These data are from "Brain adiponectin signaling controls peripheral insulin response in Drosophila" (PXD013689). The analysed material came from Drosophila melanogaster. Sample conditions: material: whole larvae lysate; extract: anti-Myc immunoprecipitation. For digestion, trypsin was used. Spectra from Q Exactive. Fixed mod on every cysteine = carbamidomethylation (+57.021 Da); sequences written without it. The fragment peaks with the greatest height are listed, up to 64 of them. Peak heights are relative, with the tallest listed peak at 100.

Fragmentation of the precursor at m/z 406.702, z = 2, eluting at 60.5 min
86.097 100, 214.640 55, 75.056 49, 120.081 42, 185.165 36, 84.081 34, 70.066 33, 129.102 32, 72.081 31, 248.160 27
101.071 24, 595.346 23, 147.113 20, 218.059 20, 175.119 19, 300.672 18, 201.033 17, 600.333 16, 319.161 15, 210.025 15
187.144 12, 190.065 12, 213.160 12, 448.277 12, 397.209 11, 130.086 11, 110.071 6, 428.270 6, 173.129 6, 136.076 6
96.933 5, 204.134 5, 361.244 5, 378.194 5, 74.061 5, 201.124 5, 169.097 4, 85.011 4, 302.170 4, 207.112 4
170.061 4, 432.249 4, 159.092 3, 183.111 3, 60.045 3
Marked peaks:
y1: 147.11
y2: 248.16
y3: 361.24
y4: 448.28
y5: 595.35
y6++: 378.19
b2: 218.06
y1-H2O: 129.10
y1-NH3: 130.09
a2: 190.07
int(SLT): 302.17
imm S: 60.05
imm T: 74.06
imm K-NH3: 84.08
imm L/I: 86.10
imm F: 120.08
Candidates:
  GCFSLTK (confidence 99%)
PTMs: only the fixed ones; Chemical formula: C35H57N9O11S; Intensity explained: 45%